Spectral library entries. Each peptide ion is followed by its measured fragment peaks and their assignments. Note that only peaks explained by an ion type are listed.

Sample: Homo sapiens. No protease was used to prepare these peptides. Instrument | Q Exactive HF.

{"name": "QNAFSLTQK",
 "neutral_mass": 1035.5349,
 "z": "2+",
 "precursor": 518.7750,
 "mz": [74.06, 84.04, 84.08, 86.10, 101.07, 120.08, 129.10, 130.09, 147.11, 225.10, 226.08, 243.11, 257.16, 258.15, 275.17, 297.12, 376.22, 576.33, 723.40, 794.44],
 "intensity": [0.085, 0.393, 0.396, 0.835, 0.391, 0.772, 0.443, 0.225, 0.283, 0.088, 0.274, 0.143, 0.122, 0.221, 0.122, 0.315, 0.394, 1.000, 0.373, 0.233],
 "annotation": ["imm(T)", "imm(Q-NH3)", "imm(K-NH3)", "imm(L/I)", "a1", "imm(F)", "y1-H2O", "y1-NH3", "y1", "b2-H2O", "b2-NH3", "b2", "y2-H2O", "y2-NH3", "y2", "b3-NH3", "y3", "y5", "y6", "y7"]}
Confidence: high

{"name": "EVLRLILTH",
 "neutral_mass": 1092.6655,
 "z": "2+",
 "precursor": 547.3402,
 "mz": [86.10, 102.06, 110.07, 156.08, 201.12, 215.14, 229.12, 239.11, 257.13, 370.21, 480.29, 498.30, 593.38, 594.37, 596.38, 611.39, 696.48, 706.46, 724.47, 752.47, 809.56, 819.55, 837.56, 848.53, 865.56, 910.61, 920.59, 938.61, 1093.67],
 "intensity": [0.173, 0.017, 0.429, 1.000, 0.074, 0.011, 0.026, 0.112, 0.227, 0.051, 0.013, 0.047, 0.015, 0.011, 0.013, 0.047, 0.064, 0.021, 0.182, 0.012, 0.138, 0.025, 0.290, 0.010, 0.049, 0.132, 0.231, 0.293, 0.108],
 "annotation": ["imm(L/I)", "a1", "imm(H)", "y1", "a2", "LT internal", "b2", "y2-H2O", "y2", "y3", "b4-H2O", "b4", "b5-H2O", "b5-NH3", "y5", "b5", "a6", "b6-H2O", "b6", "y6", "a7", "b7-H2O", "b7", "y7-NH3", "y7", "a8", "b8-H2O", "b8", "parent"]}
Confidence: high

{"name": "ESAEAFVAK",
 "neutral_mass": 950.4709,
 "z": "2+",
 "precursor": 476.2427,
 "mz": [72.08, 84.04, 84.08, 102.06, 120.08, 129.10, 147.11, 189.09, 199.07, 217.08, 218.15, 270.11, 272.12, 317.22, 318.18, 399.15, 464.29, 470.19, 535.32, 646.36, 664.37],
 "intensity": [0.362, 0.198, 0.333, 0.584, 0.909, 0.409, 0.283, 0.126, 0.249, 0.088, 0.601, 0.098, 0.108, 0.256, 0.145, 0.093, 0.339, 0.139, 1.000, 0.138, 0.255],
 "annotation": ["imm(V)", "imm(E-H2O)", "imm(K-NH3)", "a1", "imm(F)", "y1-H2O", "y1", "a2", "b2-H2O", "b2", "y2", "b3-H2O", "AEA internal", "y3", "AFV internal", "b4-H2O", "y4", "b5-H2O", "y5", "y6-H2O", "y6"]}
Confidence: high

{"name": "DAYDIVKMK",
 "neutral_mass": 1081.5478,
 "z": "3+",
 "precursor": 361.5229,
 "mz": [84.08, 86.10, 104.05, 129.10, 130.09, 136.08, 147.11, 159.08, 187.07, 278.15, 406.25, 505.32, 618.40, 733.43],
 "intensity": [0.392, 1.000, 0.067, 0.540, 0.073, 0.881, 0.127, 0.596, 0.130, 0.097, 0.112, 0.224, 0.149, 0.312],
 "annotation": ["imm(K-NH3)", "imm(L/I)", "imm(M)", "y1-H2O", "y1-NH3", "imm(Y)", "y1", "a2", "b2", "y2", "y3", "y4", "y5", "y6"]}
Confidence: high

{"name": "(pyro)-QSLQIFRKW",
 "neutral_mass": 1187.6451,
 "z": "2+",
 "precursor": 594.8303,
 "mz": [84.05, 84.08, 86.10, 101.07, 120.08, 159.09, 205.10, 214.16, 242.15, 284.16, 285.20, 294.15, 312.16, 329.18, 333.19, 412.22, 432.27, 440.21, 489.30, 545.36, 553.30, 636.36, 749.45, 856.47, 860.48, 877.50, 984.56],
 "intensity": [0.133, 0.096, 1.000, 0.244, 0.087, 0.194, 0.091, 0.037, 0.150, 0.070, 0.058, 0.126, 0.156, 0.240, 0.092, 0.049, 0.138, 0.302, 0.160, 0.094, 0.062, 0.887, 0.755, 0.070, 0.246, 0.230, 0.186],
 "annotation": ["a1", "imm(K-NH3)", "imm(L/I)", "imm(Q)", "imm(F)", "imm(W)", "y1", "LQ-CO internal", "LQ internal", "a3", "RK internal", "b3-H2O", "b3", "SLQ internal", "y2", "a4", "FRK internal", "b4", "y3", "IFRK internal", "b5", "y4", "y5", "b7", "y6-NH3", "y6", "b8"]}
Confidence: high